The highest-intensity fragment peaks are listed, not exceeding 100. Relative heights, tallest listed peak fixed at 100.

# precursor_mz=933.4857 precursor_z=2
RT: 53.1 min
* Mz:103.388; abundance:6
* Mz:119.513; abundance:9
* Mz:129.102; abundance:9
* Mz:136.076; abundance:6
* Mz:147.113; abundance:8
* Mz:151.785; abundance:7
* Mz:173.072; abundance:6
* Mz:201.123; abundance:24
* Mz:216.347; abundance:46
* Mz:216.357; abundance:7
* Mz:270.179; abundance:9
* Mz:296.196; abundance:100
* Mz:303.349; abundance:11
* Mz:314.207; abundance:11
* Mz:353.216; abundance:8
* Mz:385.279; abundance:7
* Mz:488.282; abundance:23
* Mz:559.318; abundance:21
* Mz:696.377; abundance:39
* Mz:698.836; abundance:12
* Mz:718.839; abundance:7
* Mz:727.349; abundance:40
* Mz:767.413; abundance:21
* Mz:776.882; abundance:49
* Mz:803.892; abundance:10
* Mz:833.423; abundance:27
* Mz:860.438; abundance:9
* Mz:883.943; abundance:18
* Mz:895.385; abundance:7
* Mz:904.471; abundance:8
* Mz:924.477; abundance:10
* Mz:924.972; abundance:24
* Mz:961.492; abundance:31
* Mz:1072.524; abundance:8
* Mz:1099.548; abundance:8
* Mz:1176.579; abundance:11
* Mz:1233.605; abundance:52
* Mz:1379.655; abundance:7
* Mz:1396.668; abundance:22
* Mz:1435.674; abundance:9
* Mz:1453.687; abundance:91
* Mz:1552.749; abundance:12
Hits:
1. VTIVGYGSQGHAHANNLK	0.99
Mods: none
Theoretical neutral mass: 1864.9544 Da
Precursor error: +1.3 ppm
Intensity explained: 86%
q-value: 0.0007
Precursor neutral mass: 1864.957 Da
Residues the ladder does not order: S8-Q9
Fragment annotation:
129.102,y1-H2O
136.076,imm Y
147.113,y1
201.123,b2
270.179,internal IVG
296.196,b3-H2O
314.207,b3
488.282,y4
559.318,y5
696.377,y6
698.836,y13^2
718.839,y14-NH3^2
727.349,y14^2
767.413,y7
776.882,y15^2
803.892,b16^2
833.423,y16^2
860.438,b17^2
883.943,y17^2
904.471,y8
924.477,prec-H2O^2
924.972,prec-NH3^2
961.492,y9
1072.524,y10-NH3
1099.548,b11
1176.579,y11
1233.605,y12
1396.668,y13
1435.674,y14-H2O
1453.687,y14
1552.749,y15

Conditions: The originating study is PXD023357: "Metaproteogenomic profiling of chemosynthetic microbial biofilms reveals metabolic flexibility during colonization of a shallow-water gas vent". Conditions of this sample: organism: microbial mat metagenome (Epsilon- and Gammaproteobacteria); material: filamentous microbial biofilm; setting: shallow-water marine gas vent, about 3 m depth; extract: total protein, Laemmli buffer and urea, in-gel trypsin digest; method: label-free nanoLC-MS/MS, C18, Q Exactive HF, data-dependent acquisition. Protease for the digest: trypsin.